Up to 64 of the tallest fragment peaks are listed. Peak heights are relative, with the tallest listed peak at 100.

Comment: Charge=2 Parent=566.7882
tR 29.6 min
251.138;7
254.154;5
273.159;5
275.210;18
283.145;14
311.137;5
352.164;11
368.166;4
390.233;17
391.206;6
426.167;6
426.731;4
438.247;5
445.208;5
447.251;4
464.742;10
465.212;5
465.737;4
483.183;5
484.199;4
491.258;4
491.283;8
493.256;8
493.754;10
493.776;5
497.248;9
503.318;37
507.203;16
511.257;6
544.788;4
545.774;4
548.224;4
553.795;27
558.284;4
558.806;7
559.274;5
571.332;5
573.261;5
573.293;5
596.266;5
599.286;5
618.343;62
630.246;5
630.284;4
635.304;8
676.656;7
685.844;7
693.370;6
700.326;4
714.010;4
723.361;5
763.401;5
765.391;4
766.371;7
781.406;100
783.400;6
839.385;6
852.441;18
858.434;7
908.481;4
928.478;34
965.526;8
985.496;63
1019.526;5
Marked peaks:
275.210	y2
283.145	internal-FY-CO
311.137	internal-FY
352.164	b3
390.233	y3
391.206	y6(2+)
426.167	internal-FYD
464.742	y7(2+)
483.183	internal-GFYD
493.256	y8(2+)
493.754	y8(2+) isotope
503.318	y4
507.203	internal-YDLD
618.343	y5
630.246	b5
763.401	y6-H2O
781.406	y6
928.478	y7
985.496	y8
Peptide: FGFYDLDKK
Est. probability: 99%
Calculated monoisotopic mass: 1131.5601 Da | Precursor error: +1.6 ppm | Explained intensity: 61% | Cleavages seen: 7 of 8 | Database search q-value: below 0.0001 | Order not fixed by the main ion series: none

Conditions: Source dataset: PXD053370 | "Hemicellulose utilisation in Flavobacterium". Species of origin: Flavobacterium sp. F52. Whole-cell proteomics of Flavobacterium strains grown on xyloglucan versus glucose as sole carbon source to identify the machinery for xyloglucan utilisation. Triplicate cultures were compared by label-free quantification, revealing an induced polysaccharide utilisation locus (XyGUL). Protease used: trypsin. For these measurements the instrument was Orbitrap Fusion.